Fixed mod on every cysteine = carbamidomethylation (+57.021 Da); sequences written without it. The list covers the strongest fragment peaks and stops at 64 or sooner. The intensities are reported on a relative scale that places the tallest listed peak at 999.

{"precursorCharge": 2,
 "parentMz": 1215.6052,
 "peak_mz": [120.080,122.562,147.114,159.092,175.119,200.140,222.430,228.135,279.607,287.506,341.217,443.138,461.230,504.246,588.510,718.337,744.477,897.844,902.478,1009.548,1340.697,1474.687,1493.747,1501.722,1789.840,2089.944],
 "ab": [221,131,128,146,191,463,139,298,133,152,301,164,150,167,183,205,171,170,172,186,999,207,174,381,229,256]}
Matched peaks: y1 +R at 175.119, y4 +AEE at 504.246, y6 +DV at 718.337, y12 at 1340.697, y16 at 1789.840, b2 +NI at 228.135, b3 +L at 341.217, a2 at 200.140
Peptide call: NILNSVGTMCPIAELVDVAEER, probability 90%
Modifications: only the fixed ones
Chemical formula: C102H172N28O36S2
Calculated monoisotopic mass: 2429.1930 Da
Intensity explained: 47%
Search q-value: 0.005
Species: Trypanosoma brucei

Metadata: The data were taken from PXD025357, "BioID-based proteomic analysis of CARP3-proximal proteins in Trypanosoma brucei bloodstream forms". Species: Trypanosoma brucei. The study asks which proteins lie close to the flagellar tip protein CARP3, which is needed for social motility and tsetse fly salivary gland colonization in Trypanosoma brucei. Experimental condition: material: cells; time: bloodstream form. Enzymatic digestion was performed using trypsin. Spectrometer: Q Exactive. These are deconvoluted peaks, so an ion of higher charge, the precursor included, can appear at its 1+ m/z.